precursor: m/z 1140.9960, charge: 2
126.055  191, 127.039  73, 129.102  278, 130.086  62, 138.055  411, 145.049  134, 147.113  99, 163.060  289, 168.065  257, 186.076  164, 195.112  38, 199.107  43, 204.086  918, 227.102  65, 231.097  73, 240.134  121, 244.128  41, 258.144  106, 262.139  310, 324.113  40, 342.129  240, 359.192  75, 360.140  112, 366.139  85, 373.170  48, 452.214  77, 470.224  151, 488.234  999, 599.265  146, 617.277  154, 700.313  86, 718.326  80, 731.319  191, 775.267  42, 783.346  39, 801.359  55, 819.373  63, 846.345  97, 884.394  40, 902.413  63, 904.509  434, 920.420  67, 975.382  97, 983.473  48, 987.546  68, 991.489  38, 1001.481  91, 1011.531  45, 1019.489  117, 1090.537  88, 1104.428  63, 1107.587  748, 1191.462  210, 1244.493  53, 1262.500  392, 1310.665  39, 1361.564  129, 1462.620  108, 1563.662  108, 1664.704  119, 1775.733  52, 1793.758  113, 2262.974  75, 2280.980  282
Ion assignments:
| m/z | ion |
|---|---|
| 147.113 | y1+ |
| 262.139 | y2+ |
| 731.319 | y6+ |
| 846.345 | y7+ |
| 975.382 | y8+ |
| 1104.428 | y9+ |
| 1191.462 | y10+ |
| 1262.500 | y11+ |
| 1361.564 | y12+ |
| 1462.620 | y13+ |
| 1563.662 | y14+ |
| 258.144 | b2+ |
| 359.192 | b3+ |
| 488.234 | b4+ |
| 617.277 | b5+ |
| 718.326 | b6+ |
| 819.373 | b7+ |
| 920.420 | b8+ |
| 1019.489 | b9+ |
| 1664.704 | b15+ |
| 1793.758 | b16+ |
| 129.102 | y1-H2O+ |
| 130.086 | y1-NH3+ |
| 244.128 | y2-H2O+ |
| 373.170 | y3-H2O+ |
| 1244.493 | y11-H2O+ |
| 240.134 | b2-H2O+ |
| 470.224 | b4-H2O+ |
| 599.265 | b5-H2O+ |
| 700.313 | b6-H2O+ |
| 801.359 | b7-H2O+ |
| 902.413 | b8-H2O+ |
| 1001.481 | b9-H2O+ |
| 1775.733 | b16-H2O+ |
| 991.489 | a9+ |
| 2280.980 | parent+ |
| 199.107 | internal-EP-CO |
| 227.102 | internal-EP |
| 231.097 | internal-ET |
| 342.129 | internal-PED |
| 360.140 | internal-ETE |
Putative peptide: KETEETTTVASEEDNEPEDK
Assignment confidence: 0.99
Modifications: none
Precursor mass error: +0.4 ppm
Explained intensity: 57%
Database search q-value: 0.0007
From protein: Synaptic plasticity regulator PANTS (LOC118266817, A0A9R0D0Q3)
Residues: 10-29
Stretches of unproven order: K1-E2, P17-E18

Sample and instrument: The study's record names Spodoptera frugiperda and Trichoplusia ni. The sample was digested using trypsin. Fragment peaks have been charge-reduced to 1+ wherever their charge could be determined.